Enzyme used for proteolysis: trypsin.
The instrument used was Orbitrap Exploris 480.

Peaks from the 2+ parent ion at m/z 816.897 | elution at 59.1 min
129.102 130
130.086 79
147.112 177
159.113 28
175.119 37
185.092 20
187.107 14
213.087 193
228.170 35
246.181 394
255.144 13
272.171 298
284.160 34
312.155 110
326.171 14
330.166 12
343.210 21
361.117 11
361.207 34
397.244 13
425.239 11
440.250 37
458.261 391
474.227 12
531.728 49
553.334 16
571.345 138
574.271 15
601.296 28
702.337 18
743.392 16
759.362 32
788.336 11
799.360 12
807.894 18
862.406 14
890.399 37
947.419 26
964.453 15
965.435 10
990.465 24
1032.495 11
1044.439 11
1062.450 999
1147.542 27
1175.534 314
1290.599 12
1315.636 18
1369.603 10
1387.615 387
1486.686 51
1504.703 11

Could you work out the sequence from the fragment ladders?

A precursor at m/z 816.897 with charge 2+ means a neutral mass of 1631.779 Da.

y series, read from the C-terminus, beginning at water plus a proton (19.018):
y1 147.112: +128.094 = K
y2 246.181: +99.069 = V
y3 361.207: +115.026 = D
y4 458.261: +97.054 = P
y5 571.345: +113.084 = L/I
y7 743.392: +172.047 = a gap (could be D + G, in either order)
y? 1032.495: +289.103 = residues left unassigned
The gap from the last y ion to the whole peptide (MH+) is 600.29, which corresponds to residues left unassigned

Series: b; read from: N-terminus; start: a proton (1.007):
b2 187.107: +186.100 = a gap (could be S + V, in either order)
b3 343.210: +156.103 = R
b5 601.296: +258.086 = perhaps E + E
b6 702.337: +101.041 = T
b7 759.362: +57.025 = G
b8 890.399: +131.037 = M
b9 947.419: +57.020 = G
b10 1062.450: +115.031 = D
b11 1175.534: +113.084 = L/I
b13 1387.615: +212.081 = a gap (could be D + P, in either order)
b14 1486.686: +99.071 = V
How far from the last b ion to MH+ minus water? 128.09 = K

So far the sequence reads <gap 186.100>R<gap 258.086>TGMGDLPDVK, with masses in place of the unread parts. Each L may be isoleucine.

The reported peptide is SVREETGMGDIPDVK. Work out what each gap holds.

The gap of 186.100 is SV, calculated 186.100.
The gap of 258.086 is EE, calculated 258.085.
Peptide mass: 1631.782 Da (calculated).

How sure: high
Fragment assignments:
* 147.11 = y1
* 246.18 = y2
* 361.21 = y3
* 458.26 = y4
* 571.35 = y5
* 743.39 = y7
* 1032.50 = y10
* 187.11 = b2
* 343.21 = b3
* 601.30 = b5
* 702.34 = b6
* 759.36 = b7
* 890.40 = b8
* 947.42 = b9
* 1062.45 = b10
* 531.73 = b10^2+
* 1175.53 = b11
* 1387.62 = b13
* 1486.69 = b14
* 129.10 = y1-18
* 130.09 = y1-17
* 228.17 = y2-18
* 440.25 = y4-18
* 553.33 = y5-18
* 1044.44 = b10-18
* 1369.60 = b13-18
* 159.11 = a2
* 862.41 = a8
* 1147.54 = a11
* 807.89 = precursor-18^2+
* 185.09 = int PD-28
* 213.09 = int PD
* 312.16 = int PDV
* 326.17 = int DIP
* 361.12 = int GMGD
* 425.24 = int IPDV